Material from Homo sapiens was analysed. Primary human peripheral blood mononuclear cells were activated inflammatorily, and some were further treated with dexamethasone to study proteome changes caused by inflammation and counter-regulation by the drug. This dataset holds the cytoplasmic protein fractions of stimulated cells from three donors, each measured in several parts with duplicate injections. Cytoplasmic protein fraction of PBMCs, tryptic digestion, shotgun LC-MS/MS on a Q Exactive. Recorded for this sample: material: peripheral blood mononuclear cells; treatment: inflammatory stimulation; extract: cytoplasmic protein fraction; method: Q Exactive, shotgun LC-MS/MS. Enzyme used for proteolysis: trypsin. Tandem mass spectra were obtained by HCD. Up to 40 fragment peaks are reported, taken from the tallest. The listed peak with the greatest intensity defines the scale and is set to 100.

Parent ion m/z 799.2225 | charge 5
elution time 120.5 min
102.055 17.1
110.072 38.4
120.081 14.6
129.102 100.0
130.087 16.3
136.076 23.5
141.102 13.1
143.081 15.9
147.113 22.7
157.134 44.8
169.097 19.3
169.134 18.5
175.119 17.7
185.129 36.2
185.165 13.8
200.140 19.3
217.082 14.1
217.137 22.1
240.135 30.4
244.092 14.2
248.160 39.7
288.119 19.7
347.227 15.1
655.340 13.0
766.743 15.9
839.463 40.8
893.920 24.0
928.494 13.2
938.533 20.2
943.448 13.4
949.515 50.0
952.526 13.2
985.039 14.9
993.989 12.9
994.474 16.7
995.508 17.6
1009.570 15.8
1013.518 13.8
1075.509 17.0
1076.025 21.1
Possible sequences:
1) LASEAKPAAVAAENEEIGSHIKHRVQELGHGC(cam)AALVTK (90%)
PTMs: carbamidomethylation on C32
Calculated mass: 3991.0698 Da
Species: Homo sapiens
Observed mass: 3991.076 Da
Order not fixed by the main ion series: L1-A2, S3-A9, A12-E13, N14-I17, G18-I21, K22-L28, G29-L35
Peaks accounted for: 102.06 = imm(E), 110.07 = imm(H), 129.10 = y1-H2O, 130.09 = y1-NH3, 147.11 = y1, 157.13 = a2, 185.13 = b2, 240.14 = int PAA, 248.16 = y2, 288.12 = int ASE, 347.23 = y3, 766.74 = y21^3+, 839.46 = b9, 928.49 = y25^3+, 938.53 = b10, 952.53 = y17^2+, 995.51 = y10-H2O, 1009.57 = b11, 1013.52 = y10